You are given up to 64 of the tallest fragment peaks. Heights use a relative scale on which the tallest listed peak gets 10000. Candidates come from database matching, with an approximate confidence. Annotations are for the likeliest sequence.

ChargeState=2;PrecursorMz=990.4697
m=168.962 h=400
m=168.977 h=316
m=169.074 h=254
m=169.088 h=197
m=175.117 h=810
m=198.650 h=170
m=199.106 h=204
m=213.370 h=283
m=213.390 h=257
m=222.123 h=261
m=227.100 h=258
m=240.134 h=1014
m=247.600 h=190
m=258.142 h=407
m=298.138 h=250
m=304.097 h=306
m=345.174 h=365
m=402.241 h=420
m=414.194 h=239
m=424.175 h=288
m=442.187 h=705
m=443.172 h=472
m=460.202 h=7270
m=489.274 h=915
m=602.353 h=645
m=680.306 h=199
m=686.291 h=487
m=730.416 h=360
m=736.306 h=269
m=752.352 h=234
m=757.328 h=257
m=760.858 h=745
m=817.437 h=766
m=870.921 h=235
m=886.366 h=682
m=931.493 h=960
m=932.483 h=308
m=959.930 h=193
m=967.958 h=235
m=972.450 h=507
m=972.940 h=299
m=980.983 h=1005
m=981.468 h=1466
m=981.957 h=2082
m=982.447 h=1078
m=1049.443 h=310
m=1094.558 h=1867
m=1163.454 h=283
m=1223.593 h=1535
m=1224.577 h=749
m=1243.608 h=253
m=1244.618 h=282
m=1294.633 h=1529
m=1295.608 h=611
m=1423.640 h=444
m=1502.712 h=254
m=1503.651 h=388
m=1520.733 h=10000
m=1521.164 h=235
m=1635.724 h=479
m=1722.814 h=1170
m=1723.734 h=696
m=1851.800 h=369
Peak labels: 175.117 [y1 +R], 402.241 [y3 +NL], 489.274 [y4 +S], 602.353 [y5 +L], 730.416 [y6 +Q], 817.437 [y7 +S], 931.493 [y8 +N], 1094.558 [y9 +Y], 1223.593 [y10 +E], 1294.633 [y11 +A], 1520.733 [y13 +PE], 760.858 [y13²⁺], 1635.724 [y14 +D], 1722.814 [y15 +S], 1851.800 [y16 +E], 258.142 [b2 +KE], 345.174 [b3 +S], 460.202 [b4 +D], 686.291 [b6 +PE], 757.328 [b7 +A], 886.366 [b8 +E], 1049.443 [b9 +Y], 1163.454 [b10 +N], 1502.712 [y13-H2O], 752.352 [y13-NH3²⁺], 240.134 [b2-H2O], 442.187 [b4-H2O], 443.172 [b4-NH3], 981.468 [prec-H2O²⁺], 981.957 [prec-NH3²⁺], 199.106 [internal-PE-CO], 227.100 [internal-PE], 298.138 [internal-PEA]
Putative peptide: KESDPEAEYNSQLSNLR (99%)
Modifications: none; Calculated mass: 1978.9232 Da; Bonds covered: 14 of 16; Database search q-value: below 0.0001

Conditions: Organism of origin: Maribacter sp. MAR_2009_72. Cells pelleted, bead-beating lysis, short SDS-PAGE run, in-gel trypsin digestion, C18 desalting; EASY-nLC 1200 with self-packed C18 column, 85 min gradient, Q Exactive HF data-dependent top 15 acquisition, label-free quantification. Sample details: strain: MAR_2009_72 (DSM 29384); material: cells; medium: HaHa_100V with 0.3 g/L casamino acids; treatment: galactose; dose: 2 g/L; time: harvest at OD600 0.25. The proteins had been digested by trypsin. The mass spectrometer used was Q Exactive HF, with HCD as the fragmentation method.